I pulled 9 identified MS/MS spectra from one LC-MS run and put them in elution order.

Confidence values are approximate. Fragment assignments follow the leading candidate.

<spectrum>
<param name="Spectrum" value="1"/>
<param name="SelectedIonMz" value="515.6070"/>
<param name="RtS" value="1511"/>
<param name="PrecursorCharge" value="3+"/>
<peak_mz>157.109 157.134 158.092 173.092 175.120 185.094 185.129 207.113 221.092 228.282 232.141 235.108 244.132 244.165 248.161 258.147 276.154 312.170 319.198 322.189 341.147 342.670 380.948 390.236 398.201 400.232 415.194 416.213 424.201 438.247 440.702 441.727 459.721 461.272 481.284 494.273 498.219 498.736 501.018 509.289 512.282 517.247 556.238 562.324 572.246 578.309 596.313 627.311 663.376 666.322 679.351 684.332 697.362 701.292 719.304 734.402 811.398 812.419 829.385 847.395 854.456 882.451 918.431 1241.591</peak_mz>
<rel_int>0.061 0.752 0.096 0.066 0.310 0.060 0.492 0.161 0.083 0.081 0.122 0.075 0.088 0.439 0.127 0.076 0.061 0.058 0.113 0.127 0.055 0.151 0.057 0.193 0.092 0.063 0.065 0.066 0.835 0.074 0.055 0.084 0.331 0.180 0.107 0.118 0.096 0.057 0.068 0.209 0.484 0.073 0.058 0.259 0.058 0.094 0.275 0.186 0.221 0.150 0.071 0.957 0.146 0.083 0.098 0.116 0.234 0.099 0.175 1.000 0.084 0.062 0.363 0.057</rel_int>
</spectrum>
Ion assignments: b6 = 596.31, y6 = 562.32, b8 = 811.40, y7 = 663.38, b5 = 509.29, y4 = 390.24, y5 = 461.27, b7 = 697.36, y2 = 248.16, y8 = 734.40, y3 = 319.20, b6-H2O = 578.31, int(TAA) = 244.13, b9++ = 441.73, a9 = 854.46, b4 = 438.25, b7-H2O = 679.35, y9-NH3++ = 416.21, b9 = 882.45
Likeliest peptide: RPPSASTNATTAAATK
Assignment confidence: firm, 99%
Other contenders: n/a
Mods: none | Formula: C63H109N21O24 | Share of listed intensity explained: 23% | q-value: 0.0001 | Observed mass: 1543.799 Da

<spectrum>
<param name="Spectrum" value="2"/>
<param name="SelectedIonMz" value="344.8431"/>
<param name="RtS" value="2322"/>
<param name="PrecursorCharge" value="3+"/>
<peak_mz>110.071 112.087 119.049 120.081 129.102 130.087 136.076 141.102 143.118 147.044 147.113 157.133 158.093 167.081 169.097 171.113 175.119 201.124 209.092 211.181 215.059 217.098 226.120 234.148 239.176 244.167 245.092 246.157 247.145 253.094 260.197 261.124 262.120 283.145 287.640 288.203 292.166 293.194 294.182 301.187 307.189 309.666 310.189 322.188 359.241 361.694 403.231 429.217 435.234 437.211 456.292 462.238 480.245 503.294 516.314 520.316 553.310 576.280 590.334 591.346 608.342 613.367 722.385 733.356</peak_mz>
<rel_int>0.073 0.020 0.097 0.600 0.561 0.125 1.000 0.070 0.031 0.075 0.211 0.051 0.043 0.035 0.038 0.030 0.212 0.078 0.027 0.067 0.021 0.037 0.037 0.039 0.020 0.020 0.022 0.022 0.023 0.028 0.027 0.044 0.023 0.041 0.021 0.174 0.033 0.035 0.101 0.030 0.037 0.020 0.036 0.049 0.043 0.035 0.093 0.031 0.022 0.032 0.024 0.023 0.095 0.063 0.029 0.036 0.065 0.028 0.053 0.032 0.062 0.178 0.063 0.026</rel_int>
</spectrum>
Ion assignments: immonium Y = 136.08, immonium F = 120.08, y1-H2O = 129.10, y1 = 147.11, y1-NH3 = 130.09, y2 = 294.18, y4 = 480.25, y6 = 722.39, y5 = 608.34, y5-H2O = 590.33, a2 = 283.15, y6++ = 361.69, y4-H2O = 462.24, int(FN) = 262.12, y7++ = 435.23
Likeliest peptide: YFNKGEFK
Assignment confidence: firm, 99%
Other contenders: n/a
Mods: none | Formula: C50H69N11O13 | Share of listed intensity explained: 56% | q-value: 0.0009 | Observed mass: 1031.507 Da

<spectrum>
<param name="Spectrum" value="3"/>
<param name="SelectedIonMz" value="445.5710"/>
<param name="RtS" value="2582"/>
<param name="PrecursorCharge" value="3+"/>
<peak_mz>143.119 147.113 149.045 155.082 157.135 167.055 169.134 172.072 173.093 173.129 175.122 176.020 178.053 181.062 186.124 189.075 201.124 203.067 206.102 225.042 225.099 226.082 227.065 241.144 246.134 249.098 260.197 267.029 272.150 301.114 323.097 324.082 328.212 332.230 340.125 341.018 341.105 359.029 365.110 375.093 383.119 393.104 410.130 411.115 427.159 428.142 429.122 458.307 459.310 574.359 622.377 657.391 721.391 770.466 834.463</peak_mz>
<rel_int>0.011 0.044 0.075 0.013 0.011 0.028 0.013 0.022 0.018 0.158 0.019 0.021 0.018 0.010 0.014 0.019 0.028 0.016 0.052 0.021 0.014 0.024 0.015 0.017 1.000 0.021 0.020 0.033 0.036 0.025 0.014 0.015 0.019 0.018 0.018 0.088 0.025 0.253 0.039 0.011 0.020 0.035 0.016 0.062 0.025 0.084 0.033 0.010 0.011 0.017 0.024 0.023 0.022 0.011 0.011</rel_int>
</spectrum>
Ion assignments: a2 = 173.13, y1 = 147.11, b2 = 201.12, y6-CH4SO = 657.39, y6 = 721.39, y3 = 332.23, y5 = 574.36
Likeliest peptide: TVGNEIM[Oxidation]IEGKK
Assignment confidence: good, 90%
Other contenders: n/a
Mods: oxidation on M7 | Formula: C56H99N15O20S | Share of listed intensity explained: 11% | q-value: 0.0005 | Observed mass: 1333.691 Da

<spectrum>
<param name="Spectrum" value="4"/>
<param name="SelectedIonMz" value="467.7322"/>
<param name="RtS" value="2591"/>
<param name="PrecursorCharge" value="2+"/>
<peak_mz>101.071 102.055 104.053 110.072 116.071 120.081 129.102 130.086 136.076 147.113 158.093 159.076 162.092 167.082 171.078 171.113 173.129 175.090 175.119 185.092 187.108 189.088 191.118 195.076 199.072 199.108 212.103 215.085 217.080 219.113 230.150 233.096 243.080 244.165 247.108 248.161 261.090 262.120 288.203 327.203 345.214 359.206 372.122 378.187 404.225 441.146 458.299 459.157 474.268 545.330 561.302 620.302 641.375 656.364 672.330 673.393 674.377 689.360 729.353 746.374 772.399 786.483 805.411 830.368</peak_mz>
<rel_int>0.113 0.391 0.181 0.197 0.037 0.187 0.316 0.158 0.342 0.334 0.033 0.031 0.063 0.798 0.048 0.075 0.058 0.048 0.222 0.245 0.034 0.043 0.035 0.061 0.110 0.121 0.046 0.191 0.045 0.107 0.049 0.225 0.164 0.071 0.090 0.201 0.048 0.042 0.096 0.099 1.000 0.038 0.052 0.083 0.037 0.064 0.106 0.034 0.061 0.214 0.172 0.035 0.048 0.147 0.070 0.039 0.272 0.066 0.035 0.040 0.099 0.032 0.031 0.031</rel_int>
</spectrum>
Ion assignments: y3 = 345.21, a1 = 102.06, y1 = 147.11, y1-H2O = 129.10, y6 = 674.38, a2 = 233.10, y5 = 545.33, y2 = 248.16, immonium M = 104.05, b2-H2O = 243.08, y1-NH3 = 130.09, y6-H2O = 656.36, int(PT) = 199.11, y4 = 458.30, y3-H2O = 327.20, int(PT-CO) = 171.11, b3-H2O = 372.12, y2-H2O = 230.15, b2 = 261.09, b4-H2O = 459.16, y7 = 805.41
Likeliest peptide: EMESLPTK
Assignment confidence: firm, 99%
Other contenders: n/a
Mods: none | Formula: C39H67N9O15S | Share of listed intensity explained: 49% | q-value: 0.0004 | Protein's organism: Bombyx mori | Observed mass: 933.450 Da

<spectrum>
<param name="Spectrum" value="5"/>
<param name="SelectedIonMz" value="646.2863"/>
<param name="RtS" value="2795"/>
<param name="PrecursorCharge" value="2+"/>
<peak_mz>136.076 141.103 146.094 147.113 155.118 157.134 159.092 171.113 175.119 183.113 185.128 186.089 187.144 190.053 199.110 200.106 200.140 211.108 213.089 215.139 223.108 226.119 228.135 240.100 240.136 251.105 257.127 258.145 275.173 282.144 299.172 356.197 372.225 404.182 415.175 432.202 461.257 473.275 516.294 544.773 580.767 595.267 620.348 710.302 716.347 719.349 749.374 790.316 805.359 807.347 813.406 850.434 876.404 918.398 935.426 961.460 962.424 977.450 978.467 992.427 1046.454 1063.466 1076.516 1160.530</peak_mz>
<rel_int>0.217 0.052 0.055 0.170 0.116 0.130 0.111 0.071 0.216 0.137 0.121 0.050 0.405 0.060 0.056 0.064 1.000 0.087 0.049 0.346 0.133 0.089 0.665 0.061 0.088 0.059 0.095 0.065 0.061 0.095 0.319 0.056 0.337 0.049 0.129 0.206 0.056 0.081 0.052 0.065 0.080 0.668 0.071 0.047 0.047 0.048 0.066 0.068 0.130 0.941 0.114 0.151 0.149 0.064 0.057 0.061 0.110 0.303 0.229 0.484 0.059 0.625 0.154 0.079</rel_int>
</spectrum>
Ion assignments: y8 = 1063.47, y1 = 147.11, immonium W = 159.09, y7 = 962.42, y9++ = 580.77, y9 = 1160.53, y2-NH3 = 258.15, y2 = 275.17, y8-NH3 = 1046.45, y3 = 461.26, y5 = 719.35
Likeliest peptide: MPTNEEEWQK
Assignment confidence: good, 90%
Other contenders: n/a
Mods: none | Formula: C55H82N14O20S | Share of listed intensity explained: 13% | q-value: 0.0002 | Observed mass: 1290.558 Da
Further peaks fit a co-eluting peptide: NLAGQPDYPC[Carbamidomethyl]R/2 at m/z 645.80, with y1 = 175.12, b2 = 228.14, b3 = 299.17, b4 = 356.20, y3 = 432.20, y4 = 595.27, y5 = 710.30, y6 = 807.35, y8 = 992.43

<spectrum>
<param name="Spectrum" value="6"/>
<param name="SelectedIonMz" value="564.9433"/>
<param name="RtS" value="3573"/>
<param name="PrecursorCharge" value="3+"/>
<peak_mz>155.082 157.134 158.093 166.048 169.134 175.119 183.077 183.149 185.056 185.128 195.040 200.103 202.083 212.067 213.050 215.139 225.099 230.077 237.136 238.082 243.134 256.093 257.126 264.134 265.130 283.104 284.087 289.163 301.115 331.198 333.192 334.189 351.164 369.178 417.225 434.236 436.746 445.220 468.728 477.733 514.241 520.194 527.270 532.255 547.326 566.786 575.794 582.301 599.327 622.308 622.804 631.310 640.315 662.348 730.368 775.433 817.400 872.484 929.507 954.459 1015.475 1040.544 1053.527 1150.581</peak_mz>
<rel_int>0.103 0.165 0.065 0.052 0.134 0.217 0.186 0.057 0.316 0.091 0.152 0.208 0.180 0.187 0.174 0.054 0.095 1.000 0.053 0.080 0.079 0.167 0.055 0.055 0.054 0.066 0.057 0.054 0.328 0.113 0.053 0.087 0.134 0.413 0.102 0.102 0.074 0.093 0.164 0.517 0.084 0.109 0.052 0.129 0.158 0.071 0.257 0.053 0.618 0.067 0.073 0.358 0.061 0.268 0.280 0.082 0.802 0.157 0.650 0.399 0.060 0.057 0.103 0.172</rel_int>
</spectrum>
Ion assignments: b2 = 230.08, y7 = 817.40, y5 = 599.33, y8++ = 477.73, y8 = 954.46, y11-H2O++ = 631.31, b3 = 301.12, y6 = 730.37, y10++ = 575.79, y1 = 175.12, b2-H2O = 212.07, a2 = 202.08, b2-NH3 = 213.05, y10 = 1150.58, int(AI-CO) = 157.13, y8-H2O++ = 468.73, y9 = 1053.53, int(HS) = 225.10, int(AI) = 185.13, int(PVH) = 334.19, int(IE) = 243.13, y10-H2O++ = 566.79, b3-H2O = 283.10, y1-NH3 = 158.09, y11++ = 640.32, b3-NH3 = 284.09, int(IE-CO) = 215.14, y2 = 289.16, y5-NH3 = 582.30, int(VH) = 237.14, y9++ = 527.27
Likeliest peptide: DNAIEPVHSMPNVNR
Assignment confidence: firm, 99%
Other contenders: n/a
Mods: none | Formula: C70H113N23O24S | Share of listed intensity explained: 60% | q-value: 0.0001 | Observed mass: 1691.808 Da
Further peaks fit a co-eluting peptide: AQGPIDLTGTR/2 at m/z 564.80, with b2 = 200.10, b3 = 257.13, y4 = 434.24, y6 = 662.35, y7 = 775.43, y8 = 872.48, y9 = 929.51

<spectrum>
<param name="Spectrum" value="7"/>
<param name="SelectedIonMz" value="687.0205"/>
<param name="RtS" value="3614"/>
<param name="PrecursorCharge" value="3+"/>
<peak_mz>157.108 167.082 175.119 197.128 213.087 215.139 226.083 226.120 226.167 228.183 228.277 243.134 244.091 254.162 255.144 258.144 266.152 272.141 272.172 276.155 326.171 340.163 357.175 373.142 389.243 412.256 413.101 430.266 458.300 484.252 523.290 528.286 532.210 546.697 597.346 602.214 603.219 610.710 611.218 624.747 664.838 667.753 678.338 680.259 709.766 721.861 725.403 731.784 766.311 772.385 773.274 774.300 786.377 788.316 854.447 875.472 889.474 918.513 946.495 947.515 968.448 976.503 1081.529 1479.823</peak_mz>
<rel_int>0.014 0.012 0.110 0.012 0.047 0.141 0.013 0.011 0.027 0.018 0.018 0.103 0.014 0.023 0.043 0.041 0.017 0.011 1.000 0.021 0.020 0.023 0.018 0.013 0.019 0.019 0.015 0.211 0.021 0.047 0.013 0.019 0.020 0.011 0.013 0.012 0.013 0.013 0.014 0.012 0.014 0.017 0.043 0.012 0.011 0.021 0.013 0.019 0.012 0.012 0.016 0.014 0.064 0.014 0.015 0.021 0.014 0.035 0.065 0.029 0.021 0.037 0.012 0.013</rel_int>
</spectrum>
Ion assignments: b8 = 946.50, b14++ = 786.38, y2-H2O = 258.14, y9 = 976.50, a8 = 918.51, b7 = 875.47, y2 = 276.16, b13++ = 721.86, y3 = 389.24, b4 = 528.29, b12++ = 664.84, y8 = 889.47
Likeliest peptide: LREEVTFAHSSANEVLEK
Assignment confidence: good, 90%
Other contenders: n/a
Mods: none | Formula: C89H143N25O31 | Share of listed intensity explained: 13% | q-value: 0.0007 | Protein's organism: Bombyx mori | Observed mass: 2058.040 Da

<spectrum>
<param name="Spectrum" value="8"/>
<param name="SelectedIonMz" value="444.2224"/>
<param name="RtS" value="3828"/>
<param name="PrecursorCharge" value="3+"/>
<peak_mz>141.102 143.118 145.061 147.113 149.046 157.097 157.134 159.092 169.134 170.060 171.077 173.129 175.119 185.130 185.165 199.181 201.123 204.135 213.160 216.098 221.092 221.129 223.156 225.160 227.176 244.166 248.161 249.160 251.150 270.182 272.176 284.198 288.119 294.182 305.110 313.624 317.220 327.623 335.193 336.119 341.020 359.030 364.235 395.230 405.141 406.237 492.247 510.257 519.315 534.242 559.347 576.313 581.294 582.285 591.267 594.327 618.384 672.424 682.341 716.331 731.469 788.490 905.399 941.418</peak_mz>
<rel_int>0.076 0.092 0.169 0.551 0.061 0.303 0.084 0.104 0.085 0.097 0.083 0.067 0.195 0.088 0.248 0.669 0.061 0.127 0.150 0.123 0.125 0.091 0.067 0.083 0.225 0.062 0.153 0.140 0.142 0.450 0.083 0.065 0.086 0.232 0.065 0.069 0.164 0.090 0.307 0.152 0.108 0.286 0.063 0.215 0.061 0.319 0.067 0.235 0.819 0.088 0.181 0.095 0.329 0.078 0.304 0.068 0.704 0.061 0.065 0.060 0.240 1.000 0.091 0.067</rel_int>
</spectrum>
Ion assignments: a2 = 199.18, y1 = 147.11, y5 = 581.29, y4 = 510.26, y2 = 294.18, b2 = 227.18, y3 = 395.23, int(YGD) = 336.12, int(TAD) = 288.12, y9 = 941.42, y4-H2O = 492.25, y6 = 682.34
Likeliest peptide: IIYGDSTADTFK
Assignment confidence: firm, 99%
Other contenders: n/a
Mods: none | Formula: C60H91N13O21 | Share of listed intensity explained: 24% | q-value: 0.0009 | Observed mass: 1329.645 Da
Further peaks fit a co-eluting peptide: VGLVLASTK/2 at m/z 444.28, with b2 = 157.10, y2 = 248.16, b3 = 270.18, y3 = 335.19, y5 = 519.32, y6 = 618.38, y7 = 731.47, y8 = 788.49

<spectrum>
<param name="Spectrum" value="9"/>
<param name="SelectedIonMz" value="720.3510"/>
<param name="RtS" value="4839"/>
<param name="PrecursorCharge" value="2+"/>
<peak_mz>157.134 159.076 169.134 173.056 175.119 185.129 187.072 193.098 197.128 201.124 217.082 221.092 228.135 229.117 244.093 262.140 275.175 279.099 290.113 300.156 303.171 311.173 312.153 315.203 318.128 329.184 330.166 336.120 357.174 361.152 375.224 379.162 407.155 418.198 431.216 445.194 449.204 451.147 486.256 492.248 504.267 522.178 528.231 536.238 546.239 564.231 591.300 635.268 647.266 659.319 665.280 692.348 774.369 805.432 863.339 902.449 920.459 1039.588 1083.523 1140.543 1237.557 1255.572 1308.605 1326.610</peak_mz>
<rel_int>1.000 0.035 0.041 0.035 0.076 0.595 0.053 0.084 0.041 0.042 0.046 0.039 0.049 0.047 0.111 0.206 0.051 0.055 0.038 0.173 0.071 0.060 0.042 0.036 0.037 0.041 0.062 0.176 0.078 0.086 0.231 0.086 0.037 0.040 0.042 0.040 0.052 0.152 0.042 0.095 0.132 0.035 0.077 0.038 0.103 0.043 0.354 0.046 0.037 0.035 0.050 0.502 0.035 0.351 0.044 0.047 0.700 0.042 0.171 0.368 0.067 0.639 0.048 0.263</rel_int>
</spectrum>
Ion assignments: a2 = 157.13, y8 = 920.46, y11 = 1255.57, b2 = 185.13, y6 = 692.35, y10 = 1140.54, y5 = 591.30, y7 = 805.43, y12 = 1326.61, y3 = 375.22, y2 = 262.14, int(DGY) = 336.12, b3 = 300.16, y9 = 1083.52, int(DGYD) = 451.15, y4 = 504.27, int(ADG) = 244.09, int(GY-CO) = 193.10, b4 = 357.17, y11-H2O = 1237.56, int(DLT) = 330.17, int(YD) = 279.10, int(AD) = 187.07, int(GYDL) = 449.20, y12-H2O = 1308.61, int(DL) = 229.12, y8-H2O = 902.45, b6 = 635.27, int(SE) = 217.08, int(DL-CO) = 201.12, int(LTSE) = 431.22, int(DLT-H2O) = 312.15, y4-H2O = 486.26, a4 = 329.18, int(SELD) = 445.19, int(GY) = 221.09, int(ADGY) = 407.16, int(TSE) = 318.13, int(DG) = 173.06, int(AD-CO) = 159.08
Likeliest peptide: LADGYDLTSELDK
Assignment confidence: firm, 99%
Other contenders: n/a
Mods: none | Formula: C62H98N14O25 | Share of listed intensity explained: 85% | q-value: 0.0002 | Protein's organism: Bombyx mori | Observed mass: 1438.687 Da

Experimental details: The material is from Bombyx mori. Experimental condition: material: whole animal; time: egg, freshly laid (white); stage: egg. Proteins were cut into peptides with trypsin. Acquisition details: instrument Orbitrap Exploris 480, fragmentation HCD.